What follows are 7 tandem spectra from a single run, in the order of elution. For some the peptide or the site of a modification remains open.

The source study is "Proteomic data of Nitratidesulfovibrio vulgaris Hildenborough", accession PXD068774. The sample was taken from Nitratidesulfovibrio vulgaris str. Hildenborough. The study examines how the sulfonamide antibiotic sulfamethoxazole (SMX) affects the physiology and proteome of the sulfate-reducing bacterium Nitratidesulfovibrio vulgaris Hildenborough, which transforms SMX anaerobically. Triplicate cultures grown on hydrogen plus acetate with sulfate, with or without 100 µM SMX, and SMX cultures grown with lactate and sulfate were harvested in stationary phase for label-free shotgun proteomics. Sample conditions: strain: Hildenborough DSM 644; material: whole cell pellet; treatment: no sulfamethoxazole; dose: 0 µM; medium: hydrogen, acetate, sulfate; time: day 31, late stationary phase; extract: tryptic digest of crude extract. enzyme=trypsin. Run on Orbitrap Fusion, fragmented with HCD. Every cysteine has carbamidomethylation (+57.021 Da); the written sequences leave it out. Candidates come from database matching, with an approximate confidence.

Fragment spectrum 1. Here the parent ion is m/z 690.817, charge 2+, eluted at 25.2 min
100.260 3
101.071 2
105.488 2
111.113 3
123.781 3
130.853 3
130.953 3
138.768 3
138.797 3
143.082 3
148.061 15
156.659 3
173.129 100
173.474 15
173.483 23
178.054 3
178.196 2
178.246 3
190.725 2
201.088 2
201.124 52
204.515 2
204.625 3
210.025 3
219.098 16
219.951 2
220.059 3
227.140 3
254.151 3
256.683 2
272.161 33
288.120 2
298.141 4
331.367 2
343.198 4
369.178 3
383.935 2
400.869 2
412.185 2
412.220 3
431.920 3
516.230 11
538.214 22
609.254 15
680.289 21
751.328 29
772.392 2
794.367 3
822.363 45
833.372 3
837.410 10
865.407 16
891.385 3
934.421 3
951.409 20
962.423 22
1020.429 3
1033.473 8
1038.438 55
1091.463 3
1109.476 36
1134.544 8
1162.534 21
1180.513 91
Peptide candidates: no confident match

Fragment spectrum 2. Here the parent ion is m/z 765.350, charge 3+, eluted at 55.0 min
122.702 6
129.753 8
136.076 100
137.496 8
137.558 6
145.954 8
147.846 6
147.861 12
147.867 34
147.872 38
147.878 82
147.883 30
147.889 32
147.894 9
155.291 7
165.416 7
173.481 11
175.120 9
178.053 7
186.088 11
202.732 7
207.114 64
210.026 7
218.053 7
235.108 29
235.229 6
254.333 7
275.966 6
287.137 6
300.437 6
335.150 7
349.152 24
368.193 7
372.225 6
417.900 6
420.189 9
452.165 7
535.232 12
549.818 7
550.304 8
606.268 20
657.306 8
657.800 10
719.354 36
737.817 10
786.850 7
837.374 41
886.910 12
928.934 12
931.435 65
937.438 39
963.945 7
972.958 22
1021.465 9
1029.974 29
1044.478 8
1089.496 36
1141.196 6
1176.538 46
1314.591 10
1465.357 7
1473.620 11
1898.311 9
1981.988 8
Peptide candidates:
1. YANATVTVCHSGTPDLAAECR with an M+1 precursor - near certain, 99%
Organism: Nitratidesulfovibrio vulgaris | Residues the ladder does not order: Y1-A2, G12-T13, P14-D15, A18-E19
Peak labels: 136.076 -> Imm-Y, 931.435 -> y8, 207.114 -> a2, 1176.538 -> y11, 837.374 -> y15++, 937.438 -> y17++, 1089.496 -> y10, 719.354 -> y6, 1029.974 -> y19++, 235.108 -> b2, 349.152 -> b3, 972.958 -> y18++, 606.268 -> y5, 886.910 -> y16++, 535.232 -> y4, 186.088 -> AN internal, 1473.620 -> y13, 175.120 -> y1, 1021.465 -> y19-NH3++, 420.189 -> b4, 657.306 -> y12++, 786.850 -> y14++, 963.945 -> y18-H2O++, 335.150 -> y2, 287.137 -> NAT internal

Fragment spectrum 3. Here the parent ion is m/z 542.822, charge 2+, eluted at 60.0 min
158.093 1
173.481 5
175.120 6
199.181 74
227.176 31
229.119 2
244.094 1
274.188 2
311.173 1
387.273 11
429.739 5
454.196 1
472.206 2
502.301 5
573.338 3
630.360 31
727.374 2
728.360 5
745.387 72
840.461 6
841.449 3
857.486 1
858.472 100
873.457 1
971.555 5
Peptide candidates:
1. LILN(+0.98)GADIVR - near certain, 99%
Organism: Nitratidesulfovibrio vulgaris | Residues the ladder does not order: none
Peak labels: 858.472 -> y8, 199.181 -> a2, 745.387 -> y7, 227.176 -> b2, 630.360 -> y6, 387.273 -> y3, 175.120 -> y1, 840.461 -> y8-H2O, 429.739 -> y8++, 971.555 -> y9, 728.360 -> y7-NH3, 502.301 -> y4, 573.338 -> y5, 841.449 -> y8-NH3, 727.374 -> y7-H2O, 274.188 -> y2, 229.119 -> LN(+0.98) internal, 244.094 -> N(+0.98)GA internal, 158.093 -> y1-NH3

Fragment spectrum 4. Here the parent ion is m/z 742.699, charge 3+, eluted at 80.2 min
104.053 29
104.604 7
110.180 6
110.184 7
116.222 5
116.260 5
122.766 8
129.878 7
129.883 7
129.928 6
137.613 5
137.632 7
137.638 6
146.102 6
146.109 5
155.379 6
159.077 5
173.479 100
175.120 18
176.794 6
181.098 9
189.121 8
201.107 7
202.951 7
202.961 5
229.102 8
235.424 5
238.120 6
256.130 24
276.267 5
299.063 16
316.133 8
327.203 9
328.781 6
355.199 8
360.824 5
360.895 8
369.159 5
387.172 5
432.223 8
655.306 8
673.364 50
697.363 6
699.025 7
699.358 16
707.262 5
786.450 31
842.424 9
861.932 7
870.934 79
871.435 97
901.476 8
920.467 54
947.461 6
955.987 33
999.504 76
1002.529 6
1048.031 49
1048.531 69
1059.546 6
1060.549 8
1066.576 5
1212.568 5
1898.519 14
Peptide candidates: unknown

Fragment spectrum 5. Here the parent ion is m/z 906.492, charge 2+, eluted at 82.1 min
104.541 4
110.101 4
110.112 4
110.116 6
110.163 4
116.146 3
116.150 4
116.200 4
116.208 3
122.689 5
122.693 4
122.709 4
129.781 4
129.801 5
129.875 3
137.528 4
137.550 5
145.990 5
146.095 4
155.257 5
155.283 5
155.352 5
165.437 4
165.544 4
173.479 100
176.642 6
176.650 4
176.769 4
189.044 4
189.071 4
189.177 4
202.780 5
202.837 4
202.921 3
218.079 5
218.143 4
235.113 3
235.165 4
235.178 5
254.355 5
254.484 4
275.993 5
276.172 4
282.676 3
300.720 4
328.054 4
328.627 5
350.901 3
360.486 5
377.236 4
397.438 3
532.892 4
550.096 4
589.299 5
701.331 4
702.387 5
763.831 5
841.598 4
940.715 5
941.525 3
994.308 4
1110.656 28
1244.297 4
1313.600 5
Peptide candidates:
1. ALADACVPVLVLGPSGSGK with an M+1 precursor - toss-up, 40%
2. another sequence or form - toss-up, 60%
Peak labels: 1110.656 -> y12, 589.299 -> y7, 702.387 -> y8, 701.331 -> b7

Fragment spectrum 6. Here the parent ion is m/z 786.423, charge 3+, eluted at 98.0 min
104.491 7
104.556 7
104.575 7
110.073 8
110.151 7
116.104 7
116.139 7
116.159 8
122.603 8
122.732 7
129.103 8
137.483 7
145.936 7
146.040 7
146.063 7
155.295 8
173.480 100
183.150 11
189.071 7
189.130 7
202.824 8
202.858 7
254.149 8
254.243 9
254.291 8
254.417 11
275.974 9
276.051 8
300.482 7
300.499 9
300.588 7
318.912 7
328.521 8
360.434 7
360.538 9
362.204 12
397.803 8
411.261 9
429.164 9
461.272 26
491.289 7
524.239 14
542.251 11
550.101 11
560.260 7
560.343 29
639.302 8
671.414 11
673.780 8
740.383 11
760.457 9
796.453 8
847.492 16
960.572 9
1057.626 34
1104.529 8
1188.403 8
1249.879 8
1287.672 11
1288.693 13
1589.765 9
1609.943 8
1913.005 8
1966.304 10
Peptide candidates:
1. EETSLPITVVDDPLSTVVVGTGK with an M+1 precursor - very likely, 90%
Organism: Nitratidesulfovibrio vulgaris | Residues the ladder does not order: E1-L5, P6-V10, T16-V17, G20-K23
Peak labels: 1057.626 -> y11, 560.343 -> y6, 461.272 -> y5, 847.492 -> y9, 362.204 -> y4, 542.251 -> b5-H2O, 1287.672 -> y13, 960.572 -> y10, 411.261 -> SLPI internal, 760.457 -> y8, 429.164 -> b4-H2O, 639.302 -> b6-H2O, 129.103 -> y1-H2O, 560.260 -> b5

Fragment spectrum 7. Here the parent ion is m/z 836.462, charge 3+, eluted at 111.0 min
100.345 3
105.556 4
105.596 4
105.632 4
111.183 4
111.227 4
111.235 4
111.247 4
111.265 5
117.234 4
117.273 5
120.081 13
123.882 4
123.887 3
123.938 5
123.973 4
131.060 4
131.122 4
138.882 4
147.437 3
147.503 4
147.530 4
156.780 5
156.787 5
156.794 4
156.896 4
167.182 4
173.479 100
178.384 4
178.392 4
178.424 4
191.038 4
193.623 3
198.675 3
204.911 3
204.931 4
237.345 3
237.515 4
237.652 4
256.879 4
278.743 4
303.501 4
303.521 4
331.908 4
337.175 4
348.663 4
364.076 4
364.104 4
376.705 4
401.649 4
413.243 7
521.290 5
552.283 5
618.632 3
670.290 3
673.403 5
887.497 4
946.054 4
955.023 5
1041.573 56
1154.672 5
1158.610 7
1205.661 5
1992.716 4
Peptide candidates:
1. IAEVLPGSPAAAAGFLPGDVVLTAGGR with an M+1 precursor - toss-up, 60%
2. another sequence or form - toss-up, 40%
Peak labels: 1041.573 -> y11, 120.081 -> Imm-F, 413.243 -> b4, 673.403 -> y7, 1154.672 -> y12, 1205.661 -> b14, 521.290 -> y11++, 887.497 -> y9